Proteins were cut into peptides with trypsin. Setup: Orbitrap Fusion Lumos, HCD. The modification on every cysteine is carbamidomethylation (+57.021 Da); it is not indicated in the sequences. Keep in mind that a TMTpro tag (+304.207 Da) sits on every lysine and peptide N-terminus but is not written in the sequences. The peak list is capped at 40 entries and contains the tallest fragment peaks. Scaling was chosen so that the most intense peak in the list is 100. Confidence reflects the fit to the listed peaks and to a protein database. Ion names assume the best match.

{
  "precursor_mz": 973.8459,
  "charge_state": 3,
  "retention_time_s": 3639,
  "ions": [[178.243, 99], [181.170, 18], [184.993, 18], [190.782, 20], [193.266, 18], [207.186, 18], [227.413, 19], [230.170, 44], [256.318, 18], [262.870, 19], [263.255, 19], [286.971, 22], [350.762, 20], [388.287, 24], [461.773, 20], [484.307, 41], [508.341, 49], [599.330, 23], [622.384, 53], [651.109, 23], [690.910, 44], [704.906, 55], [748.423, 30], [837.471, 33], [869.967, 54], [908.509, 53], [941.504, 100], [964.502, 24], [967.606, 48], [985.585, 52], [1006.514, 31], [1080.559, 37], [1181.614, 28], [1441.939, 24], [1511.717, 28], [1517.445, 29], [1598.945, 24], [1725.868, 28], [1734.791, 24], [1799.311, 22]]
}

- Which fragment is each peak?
  484.31	b3++
508.34	y2
622.38	y3
704.91	b7++
748.42	b8++
837.47	y5
869.97	b10++
908.51	y6
967.61	b3
1006.51	b13++
1080.56	y8
1181.61	y9
1511.72	y12

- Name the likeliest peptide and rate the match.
  KTEPSAWSQDTGDANTNGK
Match probability: 99%

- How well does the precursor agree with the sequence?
  The mass error is -1.1 ppm, as the calculated m/z is 973.8470.

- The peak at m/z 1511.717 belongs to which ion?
  The identity of the m/z 1511.717 peak is y12: the last 12 residues (SQDTGDANTNGK), charge 1+.

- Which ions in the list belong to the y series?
  y2, y3, y5, y6, y8, y9 and y12.

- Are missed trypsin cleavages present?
  The missed-cleavage count is 1, with no cut after K1.